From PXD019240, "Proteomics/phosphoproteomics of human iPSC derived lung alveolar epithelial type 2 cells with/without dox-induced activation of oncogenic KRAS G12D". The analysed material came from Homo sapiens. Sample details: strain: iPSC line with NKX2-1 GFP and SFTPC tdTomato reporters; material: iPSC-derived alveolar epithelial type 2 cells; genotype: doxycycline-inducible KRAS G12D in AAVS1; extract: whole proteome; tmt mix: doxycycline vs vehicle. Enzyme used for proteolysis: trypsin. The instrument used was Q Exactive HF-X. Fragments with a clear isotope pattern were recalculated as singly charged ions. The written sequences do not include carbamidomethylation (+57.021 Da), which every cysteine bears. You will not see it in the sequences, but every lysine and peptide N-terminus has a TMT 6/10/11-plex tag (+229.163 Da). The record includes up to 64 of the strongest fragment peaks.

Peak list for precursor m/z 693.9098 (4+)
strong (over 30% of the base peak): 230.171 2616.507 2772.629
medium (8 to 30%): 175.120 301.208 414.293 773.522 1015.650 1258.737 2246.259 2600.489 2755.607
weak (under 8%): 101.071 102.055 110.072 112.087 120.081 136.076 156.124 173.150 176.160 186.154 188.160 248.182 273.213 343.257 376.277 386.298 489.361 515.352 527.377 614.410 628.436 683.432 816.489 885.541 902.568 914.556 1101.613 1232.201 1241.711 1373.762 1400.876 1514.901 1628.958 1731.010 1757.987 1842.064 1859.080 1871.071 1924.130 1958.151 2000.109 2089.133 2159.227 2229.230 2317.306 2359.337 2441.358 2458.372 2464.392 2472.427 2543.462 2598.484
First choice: ALISSNVQKDNEIEQLKR, probability 0.99
Elemental formula: C112[13C]12H213N30[15N]3O37
Precursor mass error: -0.5 ppm
Matched intensity: 65%
Bonds covered: 13 of 17
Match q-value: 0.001
Fragment assignments: Imm-Q = 101.07, Imm-E = 102.06, Imm-R-NH3 = 112.09, y1 = 175.12, whole tag = 230.17, a1 = 273.21, b1 = 301.21, a2 = 386.30, b2 = 414.29, y2-NH3 = 515.35, b3 = 527.38, b4 = 614.41, y3-NH3 = 628.44, b5-H2O = 683.43, y4 = 773.52, y5-NH3 = 885.54, y5 = 902.57, b7 = 914.56, y6 = 1015.65, y8-NH3 = 1241.71, y8 = 1258.74, y9 = 1373.76, b10 = 1514.90, y10 = 1731.01, b12 = 1757.99, y11-NH3 = 1842.06, y11 = 1859.08, b13 = 1871.07, y12 = 1958.15, b14 = 2000.11, y14 = 2159.23, y15-NH3 = 2229.23, y15 = 2246.26, y16 = 2359.34, y17 = 2472.43, precursor = 2772.63